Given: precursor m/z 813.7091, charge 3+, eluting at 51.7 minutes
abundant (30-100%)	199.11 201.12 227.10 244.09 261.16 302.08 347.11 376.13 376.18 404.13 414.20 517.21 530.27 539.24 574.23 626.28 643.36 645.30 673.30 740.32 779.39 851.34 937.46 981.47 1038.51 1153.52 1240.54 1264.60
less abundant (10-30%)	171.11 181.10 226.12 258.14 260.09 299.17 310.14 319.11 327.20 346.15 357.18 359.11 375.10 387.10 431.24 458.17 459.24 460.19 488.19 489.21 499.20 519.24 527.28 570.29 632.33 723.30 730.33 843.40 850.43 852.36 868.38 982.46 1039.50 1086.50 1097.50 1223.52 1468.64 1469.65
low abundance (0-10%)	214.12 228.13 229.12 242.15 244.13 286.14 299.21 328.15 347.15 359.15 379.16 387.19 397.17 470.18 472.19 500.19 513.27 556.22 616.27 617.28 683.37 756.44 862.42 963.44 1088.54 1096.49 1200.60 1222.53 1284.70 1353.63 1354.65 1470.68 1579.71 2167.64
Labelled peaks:
258.14: y2-H2O
379.16: b8²⁺
387.19: y3-H2O
519.24: y4
632.33: y5
779.39: y6
850.43: y7
937.46: y8
1038.51: y9
1039.50: y9 isotope
1097.50: y20²⁺
1264.60: y11
Hits:
1. GMGTDGHTASLFPETSAFLNEEK - 90%
Elemental formula: C105H159N27O38S | Precursor error: -0.2 ppm | Intensity explained: 14% | Bond coverage: 9 of 22 | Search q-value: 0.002 | Organism: Helicobacter pylori | Neutral mass: 2438.105 Da

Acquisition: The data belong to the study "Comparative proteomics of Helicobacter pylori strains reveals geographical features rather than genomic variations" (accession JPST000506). The sample: organism: Helicobacter pylori. The digesting enzyme was trypsin.